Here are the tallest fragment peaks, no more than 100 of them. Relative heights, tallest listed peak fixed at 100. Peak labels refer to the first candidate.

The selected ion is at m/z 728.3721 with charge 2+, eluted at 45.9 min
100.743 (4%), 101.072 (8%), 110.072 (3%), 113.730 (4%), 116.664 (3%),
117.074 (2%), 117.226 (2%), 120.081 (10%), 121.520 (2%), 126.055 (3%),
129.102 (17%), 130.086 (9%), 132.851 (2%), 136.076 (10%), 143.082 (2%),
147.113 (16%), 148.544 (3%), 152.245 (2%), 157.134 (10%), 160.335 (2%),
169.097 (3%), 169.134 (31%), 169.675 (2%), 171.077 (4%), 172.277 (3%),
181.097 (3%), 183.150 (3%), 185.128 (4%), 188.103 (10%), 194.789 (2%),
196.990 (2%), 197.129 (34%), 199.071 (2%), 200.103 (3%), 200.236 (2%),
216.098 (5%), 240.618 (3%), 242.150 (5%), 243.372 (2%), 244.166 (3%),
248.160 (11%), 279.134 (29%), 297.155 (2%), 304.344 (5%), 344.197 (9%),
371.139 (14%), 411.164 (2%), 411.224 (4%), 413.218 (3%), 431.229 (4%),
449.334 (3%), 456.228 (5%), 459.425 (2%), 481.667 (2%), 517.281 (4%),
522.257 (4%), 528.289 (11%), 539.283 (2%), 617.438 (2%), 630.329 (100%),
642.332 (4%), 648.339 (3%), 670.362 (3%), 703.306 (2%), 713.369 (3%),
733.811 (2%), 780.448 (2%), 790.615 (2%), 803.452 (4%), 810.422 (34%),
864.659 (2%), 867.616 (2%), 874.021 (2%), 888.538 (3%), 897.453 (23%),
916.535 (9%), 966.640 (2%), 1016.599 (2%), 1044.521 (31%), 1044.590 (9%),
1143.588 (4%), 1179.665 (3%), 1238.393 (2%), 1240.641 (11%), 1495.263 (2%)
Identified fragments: y4 = 528.289; y5 = 642.332; y6 = 713.369; y7 = 810.422; y8 = 897.453; y9 = 1044.521; y10 = 1143.588; y11 = 1240.641; b2 = 216.098; b2-17 = 199.071; a2 = 188.103; int. PVF = 344.197; int. PVFS = 431.229; immonium Q = 101.072; immonium F = 120.081
Proposed sequence: NTPVFSPANPQQR - 99%
Modifications: none | Molecular formula: C63H98N20O20 | Calculated mass: 1454.7266 Da | Precursor mass error: +2.1 ppm | Share of listed intensity explained: 27% | Bond coverage: 8 of 12 | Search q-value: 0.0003 | Neutral mass: 1454.730 Da

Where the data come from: Digestion protease: trypsin. Note that the instrument was Q Exactive.